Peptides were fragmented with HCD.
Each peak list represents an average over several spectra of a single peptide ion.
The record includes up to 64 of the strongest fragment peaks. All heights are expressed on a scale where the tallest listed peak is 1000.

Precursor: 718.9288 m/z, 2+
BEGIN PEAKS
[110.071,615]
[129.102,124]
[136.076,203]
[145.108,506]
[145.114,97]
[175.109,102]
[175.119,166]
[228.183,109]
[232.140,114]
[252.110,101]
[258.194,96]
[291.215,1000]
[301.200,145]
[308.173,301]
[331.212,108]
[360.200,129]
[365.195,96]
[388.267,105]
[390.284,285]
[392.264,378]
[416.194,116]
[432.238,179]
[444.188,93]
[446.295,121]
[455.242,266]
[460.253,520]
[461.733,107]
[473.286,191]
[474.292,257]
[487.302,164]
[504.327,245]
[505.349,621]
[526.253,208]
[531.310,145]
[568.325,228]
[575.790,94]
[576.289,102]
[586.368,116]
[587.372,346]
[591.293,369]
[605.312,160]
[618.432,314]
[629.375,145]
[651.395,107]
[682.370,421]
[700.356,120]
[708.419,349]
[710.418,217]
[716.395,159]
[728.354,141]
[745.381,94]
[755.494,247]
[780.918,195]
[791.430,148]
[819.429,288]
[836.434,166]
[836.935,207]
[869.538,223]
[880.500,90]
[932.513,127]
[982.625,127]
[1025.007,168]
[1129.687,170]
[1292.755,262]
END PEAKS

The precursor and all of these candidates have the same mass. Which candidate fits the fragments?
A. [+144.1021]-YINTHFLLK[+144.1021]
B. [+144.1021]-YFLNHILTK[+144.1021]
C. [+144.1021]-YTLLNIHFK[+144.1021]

Pick B, [+144.1021]-YFLNHILTK[+144.1021].

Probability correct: 99%
Assignments: 291.22 -> y1, 505.35 -> y3, 110.07 -> immonium H, 145.11 -> intact tag, 682.37 -> b4, 392.26 -> y2, 618.43 -> y4, 308.17 -> b1, 819.43 -> b5, 455.24 -> b2, 755.49 -> y5, 568.33 -> b3, 869.54 -> y6, 710.42 -> p-NH3++, 136.08 -> immonium Y, 1129.69 -> y8, 791.43 -> a5, 982.63 -> y7, 932.51 -> b6, 252.11 -> internal-NH, 365.20 -> internal-LNH